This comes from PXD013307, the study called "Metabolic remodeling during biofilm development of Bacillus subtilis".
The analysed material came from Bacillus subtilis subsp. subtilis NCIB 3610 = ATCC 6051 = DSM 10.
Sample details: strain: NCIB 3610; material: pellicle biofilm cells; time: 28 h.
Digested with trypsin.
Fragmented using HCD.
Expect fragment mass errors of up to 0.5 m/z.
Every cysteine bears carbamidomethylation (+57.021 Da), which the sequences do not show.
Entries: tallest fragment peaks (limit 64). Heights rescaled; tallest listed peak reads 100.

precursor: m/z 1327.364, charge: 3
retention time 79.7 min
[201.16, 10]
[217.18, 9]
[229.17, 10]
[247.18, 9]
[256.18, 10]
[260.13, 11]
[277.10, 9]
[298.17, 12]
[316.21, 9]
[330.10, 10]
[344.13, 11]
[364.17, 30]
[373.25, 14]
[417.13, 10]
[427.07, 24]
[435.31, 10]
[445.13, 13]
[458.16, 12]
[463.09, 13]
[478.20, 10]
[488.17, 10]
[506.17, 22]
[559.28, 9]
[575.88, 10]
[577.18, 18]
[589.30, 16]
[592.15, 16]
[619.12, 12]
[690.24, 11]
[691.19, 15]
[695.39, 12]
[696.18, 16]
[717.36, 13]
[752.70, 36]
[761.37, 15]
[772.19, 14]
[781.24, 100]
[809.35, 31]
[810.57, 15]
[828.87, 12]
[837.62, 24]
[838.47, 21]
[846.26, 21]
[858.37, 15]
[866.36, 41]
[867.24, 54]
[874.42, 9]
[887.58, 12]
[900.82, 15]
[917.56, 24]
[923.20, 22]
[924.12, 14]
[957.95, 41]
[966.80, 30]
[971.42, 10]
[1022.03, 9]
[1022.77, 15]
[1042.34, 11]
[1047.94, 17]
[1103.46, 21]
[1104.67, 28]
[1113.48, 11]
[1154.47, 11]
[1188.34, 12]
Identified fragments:
mz,ion
256.18,b3
260.13,y2
373.25,y3
478.20,a5
488.17,b5-H2O
506.17,b5
589.30,y5
690.24,b7
717.36,y6
752.70,b14(2+)
761.37,b8
781.24,y14(2+)
809.35,b15(2+)
846.26,y7
866.36,b16(2+)
874.42,b9
917.56,y8
923.20,b17(2+)
957.95,b18-H2O(2+) or b18-NH3(2+)
1103.46,y10
1104.67,b20(2+)
Assignment: IAASYIAALYHTDLIDLSEFVLPVFNGEAEQSELLK
Chance of being right: 99%
Modified residues: none | Formula: C184H283N41O57 | Monoisotopic mass: 3979.0507 Da | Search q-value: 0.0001 | Source protein: FMN-dependent NADPH-azoreductase (azr, O07529) | Observed mass: 3979.070 Da